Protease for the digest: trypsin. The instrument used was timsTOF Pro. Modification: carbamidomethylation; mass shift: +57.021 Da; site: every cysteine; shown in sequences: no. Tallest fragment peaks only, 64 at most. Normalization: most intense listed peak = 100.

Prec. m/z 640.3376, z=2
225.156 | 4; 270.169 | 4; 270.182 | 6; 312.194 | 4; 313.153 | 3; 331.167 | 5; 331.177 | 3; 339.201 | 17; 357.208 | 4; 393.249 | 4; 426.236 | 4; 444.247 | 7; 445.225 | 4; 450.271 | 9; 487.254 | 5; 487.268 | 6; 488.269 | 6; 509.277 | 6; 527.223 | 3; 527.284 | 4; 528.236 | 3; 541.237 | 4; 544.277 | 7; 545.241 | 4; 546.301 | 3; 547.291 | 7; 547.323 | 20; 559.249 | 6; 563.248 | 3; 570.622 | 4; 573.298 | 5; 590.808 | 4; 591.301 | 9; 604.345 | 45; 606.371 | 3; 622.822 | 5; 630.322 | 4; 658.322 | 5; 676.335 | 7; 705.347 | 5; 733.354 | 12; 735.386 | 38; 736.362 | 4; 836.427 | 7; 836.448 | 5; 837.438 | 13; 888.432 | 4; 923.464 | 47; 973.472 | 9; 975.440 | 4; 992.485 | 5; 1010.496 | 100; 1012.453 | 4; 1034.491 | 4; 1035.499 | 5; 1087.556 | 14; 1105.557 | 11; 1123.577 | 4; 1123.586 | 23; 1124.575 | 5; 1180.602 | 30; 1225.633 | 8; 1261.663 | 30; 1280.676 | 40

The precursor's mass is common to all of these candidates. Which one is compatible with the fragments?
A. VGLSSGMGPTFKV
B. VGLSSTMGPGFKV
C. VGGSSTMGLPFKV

VGLSSTMGPGFKV, option B. The counts of b and y ions that match are 11 for A, 17 for B and 5 for C.

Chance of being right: 0.99
Fragment annotation:
  270.18 b3
  339.20 b4-H2O
  357.21 b4
  393.25 y3
  426.24 b5-H2O
  444.25 b5
  450.27 y4
  527.28 b6-H2O
  547.32 y5
  590.81 y12++
  604.35 y6
  658.32 b7-H2O
  676.34 b7
  733.35 b8
  735.39 y7
  836.43 y8
  923.46 y9
  992.49 y10-H2O
  1010.50 y10
  1034.49 b11
  1035.50 b11 M+1
  1105.56 y11-H2O
  1123.59 y11
  1180.60 y12